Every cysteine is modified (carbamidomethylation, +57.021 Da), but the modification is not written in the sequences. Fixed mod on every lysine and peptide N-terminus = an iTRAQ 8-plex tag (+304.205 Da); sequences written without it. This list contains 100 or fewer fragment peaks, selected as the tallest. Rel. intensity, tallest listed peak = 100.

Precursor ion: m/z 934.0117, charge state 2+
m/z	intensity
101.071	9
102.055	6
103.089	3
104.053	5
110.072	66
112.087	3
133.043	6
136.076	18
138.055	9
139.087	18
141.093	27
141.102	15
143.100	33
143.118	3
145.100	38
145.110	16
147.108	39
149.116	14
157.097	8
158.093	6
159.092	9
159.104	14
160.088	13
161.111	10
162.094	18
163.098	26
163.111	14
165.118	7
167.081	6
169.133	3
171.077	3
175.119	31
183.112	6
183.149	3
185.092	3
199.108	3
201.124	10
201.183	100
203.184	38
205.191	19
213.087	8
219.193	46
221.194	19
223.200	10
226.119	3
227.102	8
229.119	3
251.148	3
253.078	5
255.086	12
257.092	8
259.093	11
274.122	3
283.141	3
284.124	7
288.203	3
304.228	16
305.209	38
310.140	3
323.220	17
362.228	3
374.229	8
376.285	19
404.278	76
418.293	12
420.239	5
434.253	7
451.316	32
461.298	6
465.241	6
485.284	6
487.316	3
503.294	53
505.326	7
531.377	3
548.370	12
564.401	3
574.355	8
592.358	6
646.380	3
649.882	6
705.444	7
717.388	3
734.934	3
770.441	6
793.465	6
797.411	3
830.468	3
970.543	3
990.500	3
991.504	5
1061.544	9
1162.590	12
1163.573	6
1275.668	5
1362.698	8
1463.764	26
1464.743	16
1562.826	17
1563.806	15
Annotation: 175.119 = y1 +R, 288.203 = y2 +L, 503.294 = y4 +QS, 717.388 = y6 +VD, 830.468 = y7 +L, 990.500 = y8 +C, 1061.544 = y9 +A, 1162.590 = y10 +T, 1275.668 = y11 +L, 1362.698 = y12 +S, 1463.764 = y13 +T, 404.278 = b1 +V, 505.326 = b2 +T, 592.358 = b3 +S, 705.444 = b4 +L, 158.093 = y1-NH3, 485.284 = y4-H2O, 487.316 = b2-H2O, 574.355 = b3-H2O, 1562.826 = b12-NH3, 376.285 = a1, 101.071 = Imm-Q, 112.087 = Imm-R-NH3, 133.043 = Imm-C(cam), 305.209 = tag ion
Rank 1: VTSLTACLVDQSLR [high, 99%]
Mods: only the fixed ones
Formula: C72[13C]7H139N22[15N]O26S
Theoretical neutral mass: 1866.0188 Da
Mass error: -5.3 ppm
Matched intensity: 27%
Backbone bonds with an ion: 11 of 13
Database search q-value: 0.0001
Organism: Homo sapiens
Observed mass: 1866.009 Da
Order not fixed by the main ion series: V9-D10, Q11-S12

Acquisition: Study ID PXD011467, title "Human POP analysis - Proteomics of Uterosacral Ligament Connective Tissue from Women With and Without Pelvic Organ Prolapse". In terms of species, the sample is from Homo sapiens. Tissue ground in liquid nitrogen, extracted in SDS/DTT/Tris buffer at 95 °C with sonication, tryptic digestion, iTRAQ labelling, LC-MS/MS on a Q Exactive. Peptides were generated by digestion with trypsin. Spectra were acquired on Q Exactive.